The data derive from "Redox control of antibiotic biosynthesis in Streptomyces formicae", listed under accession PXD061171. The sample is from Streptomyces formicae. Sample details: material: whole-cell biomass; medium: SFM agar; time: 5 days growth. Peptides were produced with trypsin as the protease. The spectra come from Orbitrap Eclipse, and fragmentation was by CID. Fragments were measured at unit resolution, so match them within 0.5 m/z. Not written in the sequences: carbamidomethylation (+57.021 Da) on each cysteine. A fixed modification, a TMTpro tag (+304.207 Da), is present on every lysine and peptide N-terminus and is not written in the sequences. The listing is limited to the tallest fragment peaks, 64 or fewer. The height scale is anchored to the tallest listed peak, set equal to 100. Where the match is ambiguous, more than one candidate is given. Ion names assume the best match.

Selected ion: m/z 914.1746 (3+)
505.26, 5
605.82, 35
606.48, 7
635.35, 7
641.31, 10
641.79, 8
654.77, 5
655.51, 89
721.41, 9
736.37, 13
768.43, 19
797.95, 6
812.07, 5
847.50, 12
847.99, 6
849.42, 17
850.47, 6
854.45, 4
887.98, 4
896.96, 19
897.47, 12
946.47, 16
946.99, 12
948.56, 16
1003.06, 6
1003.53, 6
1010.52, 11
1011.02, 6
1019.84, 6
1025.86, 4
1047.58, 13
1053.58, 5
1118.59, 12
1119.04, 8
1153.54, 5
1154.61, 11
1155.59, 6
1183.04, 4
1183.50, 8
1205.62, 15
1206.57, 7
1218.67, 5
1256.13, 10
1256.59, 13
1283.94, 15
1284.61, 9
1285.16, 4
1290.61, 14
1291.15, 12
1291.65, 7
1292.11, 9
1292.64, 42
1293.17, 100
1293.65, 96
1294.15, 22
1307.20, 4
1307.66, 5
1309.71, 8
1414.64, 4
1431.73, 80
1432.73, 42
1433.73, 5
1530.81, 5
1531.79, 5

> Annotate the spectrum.
y5+: 635.35
y6+ +T: 736.37
y7+ +I: 849.42
y8+ +V: 948.56
y9+ +V: 1047.58
y11+ +SA: 1205.62
y13+ +PE: 1431.73
y14+ +V: 1530.81
y16++ +GK: 1010.52
y18++ +SE: 1119.04
y19++ +E: 1183.04
b2+ +AE: 505.26
b4+ +SE: 721.41
b6++ +GK: 605.82
b7+ +V: 1309.71
b7++: 655.51
b9++ +PE: 768.43
b10++ +S: 812.07
b11++ +A: 847.50
b12++ +V: 896.96
b13++ +V: 946.47
b14++ +I: 1003.06
b15++ +T: 1053.58
b19++: 1283.94
b7-NH3+: 1292.64
b12-H2O++: 887.98
y7+ isotope: 850.47
y11+ isotope: 1206.57
y13+ isotope: 1432.73
y14+ isotope: 1531.79

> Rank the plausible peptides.
AESEGKVPESAVVITGQQFR - 99%

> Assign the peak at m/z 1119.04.
m/z 1119.04 is due to y18++, that is, the last 18 residues (SEGKVPESAVVITGQQFR), charge 2+.

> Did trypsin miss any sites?
Missed sites: 1, after K6.

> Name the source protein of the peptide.
Putative sialidase (KY5_7050c, A0A291QKH3), residues 69 to 88.